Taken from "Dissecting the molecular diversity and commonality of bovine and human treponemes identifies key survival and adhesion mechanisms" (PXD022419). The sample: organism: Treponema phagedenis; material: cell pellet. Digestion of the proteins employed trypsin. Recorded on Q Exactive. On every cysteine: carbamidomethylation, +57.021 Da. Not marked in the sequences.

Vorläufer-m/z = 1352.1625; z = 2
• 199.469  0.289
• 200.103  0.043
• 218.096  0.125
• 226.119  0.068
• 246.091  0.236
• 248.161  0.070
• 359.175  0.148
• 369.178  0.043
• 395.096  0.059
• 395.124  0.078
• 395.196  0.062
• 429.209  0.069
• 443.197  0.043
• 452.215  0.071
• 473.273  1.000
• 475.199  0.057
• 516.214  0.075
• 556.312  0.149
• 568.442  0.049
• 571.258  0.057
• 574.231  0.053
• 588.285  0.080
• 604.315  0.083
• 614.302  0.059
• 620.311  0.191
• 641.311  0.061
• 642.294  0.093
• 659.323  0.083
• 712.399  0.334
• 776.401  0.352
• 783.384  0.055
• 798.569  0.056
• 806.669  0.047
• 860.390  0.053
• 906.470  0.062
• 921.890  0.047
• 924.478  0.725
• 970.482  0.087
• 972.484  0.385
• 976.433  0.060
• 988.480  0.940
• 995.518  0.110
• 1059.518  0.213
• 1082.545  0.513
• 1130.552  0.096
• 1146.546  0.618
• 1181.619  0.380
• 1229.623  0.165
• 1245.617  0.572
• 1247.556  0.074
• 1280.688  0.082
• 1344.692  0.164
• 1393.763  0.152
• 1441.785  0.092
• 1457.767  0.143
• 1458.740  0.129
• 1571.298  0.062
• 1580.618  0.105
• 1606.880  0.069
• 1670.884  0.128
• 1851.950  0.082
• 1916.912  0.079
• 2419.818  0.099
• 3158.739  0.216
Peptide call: NMITGAAQMDGGVLVVSAPDGVM(+15.99)PQTK
Conf.: 99%
Modified residues: oxidation on M23 | Chemical formula: C113H191N31O39S3 | Monoisotopic mass: 2702.3078 Da | Mass error: +1.0 ppm | Intensity explained: 73% | Bonds covered: 15 of 26 | Protein: Elongation factor Tu (tufA, A0A0B7GXP9) | Position in protein: 91-117 | Precursor neutral mass: 2702.310 Da
Peaks accounted for: 248.161 [y2] | 473.273 [y4] | 620.311 [y5] | 776.401 [y7] | 988.480 [y9] | 1059.518 [y10] | 1146.546 [y11] | 1245.617 [y12] | 1344.692 [y13] | 1457.767 [y14] | 1670.884 [y17] | 1229.623 [y25(2+)] | 246.091 [b2] | 359.175 [b3] | 588.285 [b6] | 659.323 [b7] | 556.312 [y5-CH4SO] | 712.399 [y7-CH4SO] | 924.478 [y9-CH4SO] | 995.518 [y10-CH4SO] | 1082.545 [y11-CH4SO] | 1181.619 [y12-CH4SO] | 1280.688 [y13-CH4SO] | 1606.880 [y17-CH4SO] | 443.197 [b4-NH3] | 571.258 [b6-NH3] | 641.311 [b7-H2O] | 642.294 [b7-NH3] | 218.096 [a2] | 200.103 [internal-AQ] | 226.119 [internal-PQ] | 369.178 [internal-PDGV] | 516.214 [internal-PDGVM(+15.99)]